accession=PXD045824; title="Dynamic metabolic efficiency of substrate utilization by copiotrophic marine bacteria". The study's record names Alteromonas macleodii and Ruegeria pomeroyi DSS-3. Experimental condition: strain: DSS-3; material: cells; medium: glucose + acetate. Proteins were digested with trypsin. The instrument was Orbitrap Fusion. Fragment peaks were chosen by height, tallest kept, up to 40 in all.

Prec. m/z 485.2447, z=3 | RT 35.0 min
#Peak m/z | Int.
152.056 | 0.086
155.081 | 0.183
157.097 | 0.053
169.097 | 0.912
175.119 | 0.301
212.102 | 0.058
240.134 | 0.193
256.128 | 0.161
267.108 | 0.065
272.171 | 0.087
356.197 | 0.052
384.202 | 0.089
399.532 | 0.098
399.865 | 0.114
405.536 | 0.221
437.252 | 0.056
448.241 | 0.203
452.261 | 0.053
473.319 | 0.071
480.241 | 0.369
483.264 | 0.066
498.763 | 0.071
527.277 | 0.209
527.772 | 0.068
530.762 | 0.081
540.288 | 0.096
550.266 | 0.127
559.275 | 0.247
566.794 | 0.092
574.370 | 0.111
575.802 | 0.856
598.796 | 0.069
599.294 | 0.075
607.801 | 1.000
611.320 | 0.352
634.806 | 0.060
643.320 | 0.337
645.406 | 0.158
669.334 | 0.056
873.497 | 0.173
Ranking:
* APAPGTPSPEAM[Oxidation]RR (90%)
Elemental formula: C60H100N20O20S | Calculated monoisotopic mass: 1452.7143 Da | Protein: Cell division protein FtsZ (ftsZ, Q5LU54) | Position in protein: 438-451 | Neutral mass: 1452.712 Da | Residues whose order the peaks leave open: A1-P2, P7-R13
Labelled peaks: y1 = 175.119, y8 2+ = 480.241, y9 2+ = 530.762, y10 2+ = 559.275, y11 2+ = 607.801, y11 3+ = 405.536, y12 2+ = 643.320, b2 = 169.097, b3 = 240.134, y8-CH4SO 2+ = 448.241, y9-CH4SO 2+ = 498.763, y10-CH4SO 2+ = 527.277, y10-H2O 2+ = 550.266, y11-CH4SO 2+ = 575.802, y11-H2O 2+ = 598.796, y12-CH4SO 2+ = 611.320, y12-NH3 2+ = 634.806, internal PG = 155.081, internal PGT = 256.128, y11-H2O 2+ isotope = 599.294